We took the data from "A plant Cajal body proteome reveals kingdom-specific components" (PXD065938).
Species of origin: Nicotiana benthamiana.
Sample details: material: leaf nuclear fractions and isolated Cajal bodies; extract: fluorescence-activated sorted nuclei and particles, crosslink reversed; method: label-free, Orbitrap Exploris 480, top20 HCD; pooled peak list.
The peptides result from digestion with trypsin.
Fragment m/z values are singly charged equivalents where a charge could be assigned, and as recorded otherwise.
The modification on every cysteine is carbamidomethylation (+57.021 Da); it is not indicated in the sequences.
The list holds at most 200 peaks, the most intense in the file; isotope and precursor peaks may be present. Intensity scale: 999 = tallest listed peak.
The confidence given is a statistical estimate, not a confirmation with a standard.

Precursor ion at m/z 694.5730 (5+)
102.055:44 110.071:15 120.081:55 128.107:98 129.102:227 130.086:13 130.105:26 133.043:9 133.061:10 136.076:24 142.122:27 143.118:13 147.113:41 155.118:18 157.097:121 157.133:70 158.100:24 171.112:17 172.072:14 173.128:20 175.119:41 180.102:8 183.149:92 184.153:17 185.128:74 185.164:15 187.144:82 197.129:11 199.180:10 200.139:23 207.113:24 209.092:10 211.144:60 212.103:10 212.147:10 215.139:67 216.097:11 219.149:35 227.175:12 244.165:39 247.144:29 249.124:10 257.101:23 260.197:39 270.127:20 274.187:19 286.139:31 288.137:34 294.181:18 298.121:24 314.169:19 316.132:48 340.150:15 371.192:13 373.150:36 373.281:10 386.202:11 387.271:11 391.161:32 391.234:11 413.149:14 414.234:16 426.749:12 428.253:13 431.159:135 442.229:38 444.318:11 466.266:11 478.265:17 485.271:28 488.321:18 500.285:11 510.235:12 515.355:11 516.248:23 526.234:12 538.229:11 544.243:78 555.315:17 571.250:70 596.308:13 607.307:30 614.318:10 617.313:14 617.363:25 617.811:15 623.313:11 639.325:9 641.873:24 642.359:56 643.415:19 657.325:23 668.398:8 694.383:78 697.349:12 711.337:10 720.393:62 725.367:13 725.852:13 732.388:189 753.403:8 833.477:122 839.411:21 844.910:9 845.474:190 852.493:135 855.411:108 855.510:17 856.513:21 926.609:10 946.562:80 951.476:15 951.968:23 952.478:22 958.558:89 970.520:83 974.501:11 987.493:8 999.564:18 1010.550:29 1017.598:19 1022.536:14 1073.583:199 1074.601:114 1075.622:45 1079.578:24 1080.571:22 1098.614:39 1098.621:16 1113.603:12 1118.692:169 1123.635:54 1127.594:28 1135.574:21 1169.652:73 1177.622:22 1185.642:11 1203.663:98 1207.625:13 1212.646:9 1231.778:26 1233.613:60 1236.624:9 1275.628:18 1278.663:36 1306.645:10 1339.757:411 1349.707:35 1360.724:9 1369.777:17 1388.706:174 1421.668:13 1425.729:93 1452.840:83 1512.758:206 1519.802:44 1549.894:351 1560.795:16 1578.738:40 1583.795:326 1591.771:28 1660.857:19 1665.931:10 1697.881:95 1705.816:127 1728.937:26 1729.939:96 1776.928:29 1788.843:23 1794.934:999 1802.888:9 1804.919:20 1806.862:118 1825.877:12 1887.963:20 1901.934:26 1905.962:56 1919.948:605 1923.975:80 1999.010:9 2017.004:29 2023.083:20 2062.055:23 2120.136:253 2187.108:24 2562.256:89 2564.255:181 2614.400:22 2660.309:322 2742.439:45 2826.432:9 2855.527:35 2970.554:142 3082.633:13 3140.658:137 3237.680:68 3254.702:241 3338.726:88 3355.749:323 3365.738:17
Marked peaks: 147.11: y1+ +K | 260.20: y2+ +L | 373.28: y3+ +I | 187.14: y3++ | 444.32: y4+ +A | 515.36: y5+ +A | 643.42: y6+ +Q | 428.25: y8++ +PD | 970.52: y9+ +D | 1098.61: y10+ +K | 1169.65: y11+ +A | 641.87: y12++ +L | 1339.76: y13+ +G | 1452.84: y14+ +L | 1549.89: y15+ +P | 2023.08: y20+ | 2120.14: y21+ +P | 1185.64: y23++ +LH | 2742.44: y26+ +EDK | 2855.53: y27+ +L | 2970.55: y28+ +D | 3140.66: y30+ +GL | 3254.70: y31+ +N | 3355.75: y32+ +T | 215.14: b2+ +IT | 386.20: b4+ +NG | 614.32: b6+ +LD | 1212.65: b11+ | 1349.71: b12+ +H | 1560.80: b15+ +PGG | 1804.92: b17+ +PF | 1919.95: b18+ +D | 2017.00: b19+ +P | 2187.11: b21+ +LG | 2826.43: b27+ | 129.10: y1-H2O+ | 130.09: y1-NH3+ | 3237.68: y31-NH3+ | 3338.73: y32-NH3+ | 197.13: b2-H2O+ | 596.31: b6-H2O+ | 839.41: b8-NH3+ | 1901.93: b18-H2O+ | 951.48: b18-H2O++ | 951.97: b18-NH3++ | 1776.93: a17+ | 143.12: internal GL-CO | 157.13: internal LA-CO | 171.11: internal GL | 172.07: internal NG | 183.15: internal PL-CO | 185.13: internal LA | 199.18: internal IL-CO | 200.14: internal AK | 211.14: internal PL | 212.10: internal PGG | 216.10: internal TN | 227.18: internal IL | 286.14: internal GLD | 571.25: internal PGGPFD | 102.06: imm. E | 110.07: imm. H | 120.08: imm. F | 130.11: y1-H2O+ iso1 | 184.15: internal PL-CO iso1 | 212.15: internal PL iso1 | 952.48: b18-NH3++ iso1
Putative peptide: ITNGLDLEDKLHPGGPFDPLGLAKDPDQAAILK
Posterior probability: 0.99
PTMs: none | Calculated monoisotopic mass: 3467.8300 Da | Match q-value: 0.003 | Precursor neutral mass: 3467.829 Da | Order taken from the database: E8-K10, P16-F17, P26-D27